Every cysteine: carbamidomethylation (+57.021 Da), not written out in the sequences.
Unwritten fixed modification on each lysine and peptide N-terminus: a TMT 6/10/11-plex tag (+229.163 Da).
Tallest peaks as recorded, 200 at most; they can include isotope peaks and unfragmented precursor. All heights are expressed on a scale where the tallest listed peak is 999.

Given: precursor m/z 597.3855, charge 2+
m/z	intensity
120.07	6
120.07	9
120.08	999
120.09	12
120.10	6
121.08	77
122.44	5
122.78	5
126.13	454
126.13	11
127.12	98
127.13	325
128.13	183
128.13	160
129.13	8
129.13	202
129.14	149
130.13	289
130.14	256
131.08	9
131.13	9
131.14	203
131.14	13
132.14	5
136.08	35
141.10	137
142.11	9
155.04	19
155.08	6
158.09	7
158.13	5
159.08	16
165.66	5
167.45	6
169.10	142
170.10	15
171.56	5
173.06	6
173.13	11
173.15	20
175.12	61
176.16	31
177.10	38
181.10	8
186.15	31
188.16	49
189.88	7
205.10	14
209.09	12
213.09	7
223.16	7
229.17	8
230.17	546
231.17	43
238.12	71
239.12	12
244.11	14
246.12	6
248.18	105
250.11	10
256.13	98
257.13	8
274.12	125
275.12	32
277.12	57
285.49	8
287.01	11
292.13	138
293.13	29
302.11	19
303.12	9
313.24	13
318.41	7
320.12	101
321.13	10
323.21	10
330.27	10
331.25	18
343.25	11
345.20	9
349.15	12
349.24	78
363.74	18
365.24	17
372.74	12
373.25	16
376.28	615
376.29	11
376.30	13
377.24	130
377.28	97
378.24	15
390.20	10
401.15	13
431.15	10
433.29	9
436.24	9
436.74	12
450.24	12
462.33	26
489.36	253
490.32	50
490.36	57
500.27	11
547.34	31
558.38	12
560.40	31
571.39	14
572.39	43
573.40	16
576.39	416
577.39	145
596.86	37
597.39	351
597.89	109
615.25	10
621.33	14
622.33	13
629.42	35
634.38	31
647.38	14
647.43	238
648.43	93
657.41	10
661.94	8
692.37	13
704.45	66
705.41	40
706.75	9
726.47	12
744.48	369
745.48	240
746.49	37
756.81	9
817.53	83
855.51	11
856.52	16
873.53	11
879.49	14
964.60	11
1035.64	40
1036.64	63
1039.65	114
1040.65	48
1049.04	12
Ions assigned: 376.28 -> y1, 489.36 -> y2, 647.43 -> y4, 704.45 -> y5, 817.53 -> y6, 377.24 -> b1, 490.32 -> b2, 547.34 -> b3, 705.41 -> b5, 629.42 -> y4-H2O, 349.24 -> a1, 462.33 -> a2, 597.39 -> prec++, 131.08 -> GT-CO internal, 159.08 -> GT internal, 120.08 -> imm(F), 230.17 -> intact tag, 126.13 -> reporter, 126.13 -> reporter, 127.12 -> reporter, 127.13 -> reporter, 128.13 -> reporter, 128.13 -> reporter, 129.13 -> reporter, 129.13 -> reporter, 129.14 -> reporter, 130.13 -> reporter, 130.14 -> reporter, 131.13 -> reporter, 131.14 -> reporter, 131.14 -> reporter, 121.08 -> imm(F) isotope, 132.14 -> reporter isotope, 231.17 -> intact tag isotope, 378.24 -> b1 isotope, 490.36 -> y2 isotope, 597.89 -> prec++ isotope, 648.43 -> y4 isotope
Possible identities: {"FIGTGIK": "95%"}
PTMs: only the fixed ones; Cleavages seen: 5 of 6; Protein match: Autophagy-related protein 2 homolog B (ATG2B, Q96BY7); Order taken from the database: T4-G5

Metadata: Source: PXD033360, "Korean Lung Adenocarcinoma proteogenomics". The sample was prepared from Homo sapiens. Sample details: material: lung tissue; clinical group: never-smoker lung adenocarcinoma without EGFR or ALK alteration; extract: tryptic peptides, high-pH reversed-phase fraction, global proteome; fraction: 6. Digestion protease: trypsin. Spectra were acquired by HCD fragmentation; the instrument was Q Exactive.